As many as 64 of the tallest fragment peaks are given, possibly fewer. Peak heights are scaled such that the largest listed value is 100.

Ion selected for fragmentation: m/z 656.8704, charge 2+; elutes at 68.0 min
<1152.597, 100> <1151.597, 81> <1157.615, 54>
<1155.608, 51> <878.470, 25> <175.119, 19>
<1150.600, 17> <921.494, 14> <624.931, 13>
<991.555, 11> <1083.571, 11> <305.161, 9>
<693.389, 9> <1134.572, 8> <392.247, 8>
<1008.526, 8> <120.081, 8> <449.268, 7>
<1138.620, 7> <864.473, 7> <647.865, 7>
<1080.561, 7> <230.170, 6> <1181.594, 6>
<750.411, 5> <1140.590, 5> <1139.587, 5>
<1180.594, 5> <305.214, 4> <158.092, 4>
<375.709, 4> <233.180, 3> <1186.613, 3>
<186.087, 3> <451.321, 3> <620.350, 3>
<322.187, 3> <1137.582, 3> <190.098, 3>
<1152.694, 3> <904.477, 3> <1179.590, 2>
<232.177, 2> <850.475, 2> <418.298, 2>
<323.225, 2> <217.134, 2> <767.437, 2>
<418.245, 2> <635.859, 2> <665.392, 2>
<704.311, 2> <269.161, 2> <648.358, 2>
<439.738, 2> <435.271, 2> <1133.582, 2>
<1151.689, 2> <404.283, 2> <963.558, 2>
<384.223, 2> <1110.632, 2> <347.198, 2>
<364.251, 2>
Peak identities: [(175.119, "y(1)+"), (322.187, "y(2)+"), (435.271, "y(3)+"), (620.350, "y(5)+"), (864.473, "y(7)+"), (921.494, "y(8)+"), (392.247, "b(1)+"), (449.268, "b(2)+"), (693.389, "b(4)+"), (750.411, "b(5)+"), (878.470, "b(6)+"), (991.555, "b(7)+"), (1138.620, "b(8)+"), (158.092, "y(1)-NH3+"), (305.161, "y(2)-NH3+"), (418.245, "y(3)-NH3+"), (364.251, "a(1)+"), (665.392, "a(4)+"), (850.475, "a(6)+"), (963.558, "a(7)+"), (1110.632, "a(8)+"), (647.865, "precursor-H2O++"), (648.358, "precursor-NH3++"), (120.081, "immonium F"), (305.214, "tag ion")]
Top hit: [TMTpro]-SGPFGQIFR [tentative]; alternatively [TMTpro]-SGPFGQLFR [tentative]
Leucine and isoleucine cannot be told apart here.
Measured neutral mass: 1311.726 Da

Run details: Sample species: Mus musculus. The sample: extract: streptavidin-enriched biotinylated proteins; fraction: fraction 11. Protein cleavage by trypsin. Fragmentation | HCD.